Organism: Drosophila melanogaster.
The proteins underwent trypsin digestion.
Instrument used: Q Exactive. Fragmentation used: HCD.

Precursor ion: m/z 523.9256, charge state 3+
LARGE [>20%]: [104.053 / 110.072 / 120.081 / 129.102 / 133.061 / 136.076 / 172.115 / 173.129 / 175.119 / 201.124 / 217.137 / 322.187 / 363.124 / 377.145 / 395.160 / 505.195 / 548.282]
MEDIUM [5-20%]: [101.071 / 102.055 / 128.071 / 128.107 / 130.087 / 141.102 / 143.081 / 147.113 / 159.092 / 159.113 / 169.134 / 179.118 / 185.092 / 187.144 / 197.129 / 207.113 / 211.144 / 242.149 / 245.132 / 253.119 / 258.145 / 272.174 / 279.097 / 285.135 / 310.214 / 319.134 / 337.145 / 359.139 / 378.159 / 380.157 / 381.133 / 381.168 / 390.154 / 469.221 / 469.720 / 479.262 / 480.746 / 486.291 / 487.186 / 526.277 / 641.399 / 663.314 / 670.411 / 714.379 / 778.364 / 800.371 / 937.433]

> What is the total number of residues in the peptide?
Residues: 13.

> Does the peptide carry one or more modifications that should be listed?
No.

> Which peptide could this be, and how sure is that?
MLGALFHHDPEFR
Reliability: 99%

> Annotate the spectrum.
175.119 → y1+
322.187 → y2+
548.282 → y4+
663.314 → y5+
800.371 → y6+
937.433 → y7+
469.221 → y7++
245.132 → b2+
217.137 → a2+
242.149 → int LGA
390.154 → int HHD
102.055 → imm(E)
104.053 → imm(M)
110.072 → imm(H)
120.081 → imm(F)

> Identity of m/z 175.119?
Ion: y1+. m/z: 175.119. Corresponds to the last residue (R), charge 1+.

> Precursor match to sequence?
Expected m/z 523.9259; deviation -0.5 ppm.

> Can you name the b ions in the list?
b2.

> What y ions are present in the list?
y1, y2, y4, y5, y6 and y7.